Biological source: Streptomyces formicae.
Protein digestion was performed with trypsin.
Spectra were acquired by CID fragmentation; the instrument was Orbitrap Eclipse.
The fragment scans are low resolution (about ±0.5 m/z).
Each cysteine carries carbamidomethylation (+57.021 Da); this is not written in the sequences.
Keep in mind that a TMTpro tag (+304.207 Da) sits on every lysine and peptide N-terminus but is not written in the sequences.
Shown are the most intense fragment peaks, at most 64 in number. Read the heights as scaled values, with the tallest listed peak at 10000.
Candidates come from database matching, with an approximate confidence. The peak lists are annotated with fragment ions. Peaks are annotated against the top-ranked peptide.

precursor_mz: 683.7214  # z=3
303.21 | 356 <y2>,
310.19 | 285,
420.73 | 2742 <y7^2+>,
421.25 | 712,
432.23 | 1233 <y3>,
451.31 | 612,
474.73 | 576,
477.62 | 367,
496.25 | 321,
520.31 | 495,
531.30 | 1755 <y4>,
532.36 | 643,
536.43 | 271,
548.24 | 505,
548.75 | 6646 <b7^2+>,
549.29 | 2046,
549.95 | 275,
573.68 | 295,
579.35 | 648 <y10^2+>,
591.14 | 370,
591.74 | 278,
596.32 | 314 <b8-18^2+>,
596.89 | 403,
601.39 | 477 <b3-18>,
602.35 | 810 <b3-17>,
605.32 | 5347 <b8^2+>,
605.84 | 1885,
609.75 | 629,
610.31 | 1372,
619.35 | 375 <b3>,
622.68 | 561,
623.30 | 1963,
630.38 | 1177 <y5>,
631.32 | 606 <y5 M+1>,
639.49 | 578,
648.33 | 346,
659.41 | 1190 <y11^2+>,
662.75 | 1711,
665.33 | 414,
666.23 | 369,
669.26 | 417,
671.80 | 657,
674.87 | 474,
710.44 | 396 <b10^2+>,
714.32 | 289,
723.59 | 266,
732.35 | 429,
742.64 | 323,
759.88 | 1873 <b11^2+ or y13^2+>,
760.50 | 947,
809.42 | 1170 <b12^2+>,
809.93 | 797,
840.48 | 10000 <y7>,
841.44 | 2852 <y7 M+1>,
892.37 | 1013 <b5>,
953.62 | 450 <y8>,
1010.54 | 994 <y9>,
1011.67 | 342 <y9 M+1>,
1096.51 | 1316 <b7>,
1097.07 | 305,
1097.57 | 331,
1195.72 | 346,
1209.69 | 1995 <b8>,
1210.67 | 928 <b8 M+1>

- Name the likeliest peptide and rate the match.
  1. NLSLCFGLPLVVEQR (confidence 99%)

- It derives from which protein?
  Putative CONSERVED ATP-BINDING PROTEIN ABC TRANSPORTER (KY5_1701c, A0A291Q4U2), residues 245 to 259.